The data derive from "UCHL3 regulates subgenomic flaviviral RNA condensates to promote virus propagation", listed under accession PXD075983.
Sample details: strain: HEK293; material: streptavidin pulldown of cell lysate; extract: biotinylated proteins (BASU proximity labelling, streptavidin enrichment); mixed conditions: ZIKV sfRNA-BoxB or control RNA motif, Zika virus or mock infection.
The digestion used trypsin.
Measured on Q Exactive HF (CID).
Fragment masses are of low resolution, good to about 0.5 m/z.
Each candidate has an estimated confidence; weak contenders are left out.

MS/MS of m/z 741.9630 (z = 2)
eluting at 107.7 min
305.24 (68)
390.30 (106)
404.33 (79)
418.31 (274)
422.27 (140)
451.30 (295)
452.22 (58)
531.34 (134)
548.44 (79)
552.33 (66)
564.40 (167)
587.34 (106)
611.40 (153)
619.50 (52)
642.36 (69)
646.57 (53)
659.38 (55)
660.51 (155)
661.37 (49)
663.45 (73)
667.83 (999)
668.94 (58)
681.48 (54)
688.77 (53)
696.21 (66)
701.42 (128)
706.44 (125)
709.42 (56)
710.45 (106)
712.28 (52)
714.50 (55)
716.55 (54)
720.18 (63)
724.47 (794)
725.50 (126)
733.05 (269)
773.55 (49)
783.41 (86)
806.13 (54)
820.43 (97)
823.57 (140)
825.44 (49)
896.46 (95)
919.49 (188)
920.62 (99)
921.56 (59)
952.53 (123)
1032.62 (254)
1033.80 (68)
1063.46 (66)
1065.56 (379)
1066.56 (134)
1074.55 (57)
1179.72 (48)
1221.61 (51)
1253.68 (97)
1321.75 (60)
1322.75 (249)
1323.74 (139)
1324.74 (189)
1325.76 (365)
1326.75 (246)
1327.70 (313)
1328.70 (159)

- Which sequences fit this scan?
  [TMTpro]-ILEC[Carbamidomethyl]VIK[TMTpro]
Est. probability: 0.95

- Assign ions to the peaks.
  y1 +K[TMTpro] 451.30, y2 +I 564.40, y3 +V 663.45, y4 +C[Carbamidomethyl] 823.57, y5 +E 952.53, y6 +L 1065.56, b1 +[TMTpro]-I 418.31, b2 +L 531.34, b3 +E 660.51, b4 +C[Carbamidomethyl] 820.43, b5 +V 919.49, b6 +I 1032.62, b3-H2O 642.36, a1 390.30, prec-H2O^2+ 733.05, y1 isotope 452.22, b3 isotope 661.37, b5 isotope 920.62, b6 isotope 1033.80, y6 isotope 1066.56